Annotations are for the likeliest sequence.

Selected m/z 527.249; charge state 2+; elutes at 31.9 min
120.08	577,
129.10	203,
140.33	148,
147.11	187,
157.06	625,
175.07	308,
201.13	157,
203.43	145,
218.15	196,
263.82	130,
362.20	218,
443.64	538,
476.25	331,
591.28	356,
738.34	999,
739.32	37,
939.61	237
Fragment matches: 738.34 (y7) | 120.08 (imm. F) | 591.28 (y6) | 476.25 (y5) | 175.07 (a2) | 362.20 (y4) | 129.10 (y1-H2O) | 218.15 (y2) | 147.11 (y1) | 201.13 (y2-NH3)
Ranked matches:
- SDIFDNGSAK | 99%
Modified residues: none; Elemental formula: C44H68N12O18; Intensity explained: 66%; Bond coverage: 6 of 9; Protein: Lipoprotein (HMPREF9195_00144, A0AA87TG13); Protein positions: 54-63; Neutral mass: 1052.483 Da; Order not fixed by the main ion series: S1-I3, G7-S8

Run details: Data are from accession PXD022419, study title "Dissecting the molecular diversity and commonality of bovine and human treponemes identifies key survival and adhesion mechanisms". Sample conditions: material: cell pellet. Proteins were subjected to digestion with trypsin. Instrument for these spectra: Q Exactive.